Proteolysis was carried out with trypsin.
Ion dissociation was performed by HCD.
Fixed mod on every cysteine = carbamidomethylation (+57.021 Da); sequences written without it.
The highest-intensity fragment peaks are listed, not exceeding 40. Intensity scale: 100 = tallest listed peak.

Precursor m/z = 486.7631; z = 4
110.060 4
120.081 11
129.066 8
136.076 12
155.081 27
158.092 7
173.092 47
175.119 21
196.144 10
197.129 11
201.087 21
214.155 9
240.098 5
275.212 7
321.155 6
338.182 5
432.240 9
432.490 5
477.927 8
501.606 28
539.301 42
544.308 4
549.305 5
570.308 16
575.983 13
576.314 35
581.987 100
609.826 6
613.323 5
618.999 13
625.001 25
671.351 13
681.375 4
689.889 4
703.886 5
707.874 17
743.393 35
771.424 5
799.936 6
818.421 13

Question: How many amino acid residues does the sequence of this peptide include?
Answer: The peptide has 16 residues.

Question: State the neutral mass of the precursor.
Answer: By the relation M = (m/z − 1.00728) × 4, M is 1943.023 Da.

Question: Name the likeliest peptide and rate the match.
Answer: AEQIAGRMLRFSVFYR [very high, 99%]

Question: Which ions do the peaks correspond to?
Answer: imm F = 120.081, int(AG) = 129.066, imm Y = 136.076, y1-17 = 158.092, a2 = 173.092, y1 = 175.119, b2 = 201.087, y2-17 = 321.155, y2 = 338.182, y11(3+) = 477.927, y12(3+) = 501.606, y13(3+) = 539.301, y8(2+) = 544.308, y14(3+) = 581.987, y9(2+) = 609.826, y15(3+) = 625.001, y5 = 671.351, y11-17(2+) = 707.874, y12-17(2+) = 743.393, y13-17(2+) = 799.936, y6 = 818.421